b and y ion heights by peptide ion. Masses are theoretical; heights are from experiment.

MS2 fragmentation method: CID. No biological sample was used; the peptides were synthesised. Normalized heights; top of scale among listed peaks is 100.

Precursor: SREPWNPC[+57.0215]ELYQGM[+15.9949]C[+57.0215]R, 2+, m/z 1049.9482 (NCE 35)
<peaks>
[335.15,3%] [y2+]
[373.18,25%] [b3+]
[470.24,3%] [b4+]
[482.18,3%] [y3+]
[514.22,4%] [b8++]
[539.21,16%] [y4+]
[616.75,4%] [y9++]
[635.29,2%] [b10++]
[656.32,31%] [b5+]
[665.27,4%] [y10++]
[667.27,11%] [y5+]
[722.29,3%] [y11++]
[770.36,100%] [b6+]
[809.36,1%] [b13++]
[815.33,3%] [y12++]
[830.33,13%] [y6+]
[863.86,23%] [y13++]
[867.41,6%] [b7+]
[882.88,1%] [b14++]
[943.41,59%] [y7+]
[962.89,6%] [b15++]
[1006.43,36%] [y15++]
[1027.44,35%] [b8+]
[1072.46,10%] [y8+]
[1156.48,92%] [b9+]
[1232.49,6%] [y9+]
[1269.57,32%] [b10+]
[1329.54,82%] [y10+]
[1432.63,30%] [b11+]
[1443.58,21%] [y11+]
[1560.69,28%] [b12+]
[1617.71,9%] [b13+]
[1629.66,2%] [y12+]
[1726.71,55%] [y13+]
[1764.75,7%] [b14+]
[1855.76,17%] [y14+]
[1924.78,11%] [b15+]
</peaks>

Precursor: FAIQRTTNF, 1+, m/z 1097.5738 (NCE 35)
<peaks>
[332.20,2%] [b3+]
[381.18,3%] [y3+]
[460.26,4%] [b4+]
[482.22,1%] [y4+]
[616.36,24%] [b5+]
[638.33,7%] [y5+]
[717.40,5%] [b6+]
[766.38,6%] [y6+]
[818.45,6%] [b7+]
[879.47,4%] [y7+]
[932.49,49%] [b8+]
[950.51,100%] [y8+]
</peaks>

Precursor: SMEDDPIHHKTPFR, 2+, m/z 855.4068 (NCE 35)
<peaks>
[322.19,1%] [y2+]
[348.12,9%] [b3+]
[419.24,32%] [y3+]
[461.75,20%] [y7++]
[463.15,6%] [b4+]
[463.19,6%] [b8++]
[518.30,6%] [y8++]
[520.29,50%] [y4+]
[566.82,100%] [y9++]
[578.18,17%] [b5+]
[624.34,58%] [y10++]
[646.29,5%] [b11++]
[648.38,51%] [y5+]
[675.23,5%] [b6+]
[681.85,15%] [y11++]
[694.82,3%] [b12++]
[746.37,8%] [y12++]
[768.35,7%] [b13++]
[785.44,91%] [y6+]
[788.31,14%] [b7+]
[922.50,42%] [y7+]
[925.37,31%] [b8+]
[1035.58,4%] [y8+]
[1062.43,20%] [b9+]
[1132.64,62%] [y9+]
[1190.53,25%] [b10+]
[1247.66,7%] [y10+]
[1291.57,7%] [b11+]
[1362.69,2%] [y11+]
[1388.63,1%] [b12+]
[1491.73,2%] [y12+]
[1535.69,4%] [b13+]
</peaks>